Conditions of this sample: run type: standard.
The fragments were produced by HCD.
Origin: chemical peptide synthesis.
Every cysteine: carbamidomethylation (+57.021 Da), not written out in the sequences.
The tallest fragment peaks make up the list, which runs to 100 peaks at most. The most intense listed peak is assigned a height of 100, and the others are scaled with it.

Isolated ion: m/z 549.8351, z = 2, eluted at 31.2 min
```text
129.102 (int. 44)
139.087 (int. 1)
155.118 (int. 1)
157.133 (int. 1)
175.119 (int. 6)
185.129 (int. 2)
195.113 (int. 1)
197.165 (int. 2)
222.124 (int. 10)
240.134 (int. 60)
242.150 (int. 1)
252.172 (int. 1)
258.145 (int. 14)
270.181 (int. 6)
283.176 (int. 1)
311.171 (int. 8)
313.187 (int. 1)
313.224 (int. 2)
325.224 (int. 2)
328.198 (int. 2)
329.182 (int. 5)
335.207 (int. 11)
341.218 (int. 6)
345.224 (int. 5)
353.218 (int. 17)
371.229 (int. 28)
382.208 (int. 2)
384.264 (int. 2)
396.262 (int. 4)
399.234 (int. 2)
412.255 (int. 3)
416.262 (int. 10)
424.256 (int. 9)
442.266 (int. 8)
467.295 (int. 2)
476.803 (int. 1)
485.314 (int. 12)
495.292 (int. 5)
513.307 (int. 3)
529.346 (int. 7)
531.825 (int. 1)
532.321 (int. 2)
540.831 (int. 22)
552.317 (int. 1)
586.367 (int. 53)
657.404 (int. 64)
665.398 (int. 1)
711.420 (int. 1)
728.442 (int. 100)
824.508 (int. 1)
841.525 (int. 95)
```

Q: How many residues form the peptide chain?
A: It has 11 residues.

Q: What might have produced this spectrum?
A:
1) EKLAAGLAGLR	confident

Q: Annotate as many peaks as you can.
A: 175.119: y1; 345.224: y3; 416.262: y4; 529.346: y5; 586.367: y6; 657.404: y7; 728.442: y8; 841.525: y9; 485.314: y10 2+; 258.145: b2; 371.229: b3; 442.266: b4; 513.307: b5; 328.198: y3-NH3; 399.234: y4-NH3; 711.420: y8-NH3; 476.803: y10-NH3 2+; 240.134: b2-H2O; 353.218: b3-H2O; 424.256: b4-H2O; 495.292: b5-H2O; 552.317: b6-H2O; 665.398: b7-H2O; 540.831: prec-H2O 2+; 157.133: int LA-CO; 185.129: int LA; 242.150: int AGL; 313.187: int LAAG; 313.224: int KLA

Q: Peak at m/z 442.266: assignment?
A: The peak at m/z 442.266 is assigned to b4, which represents the first 4 residues (EKLA), charge 1+.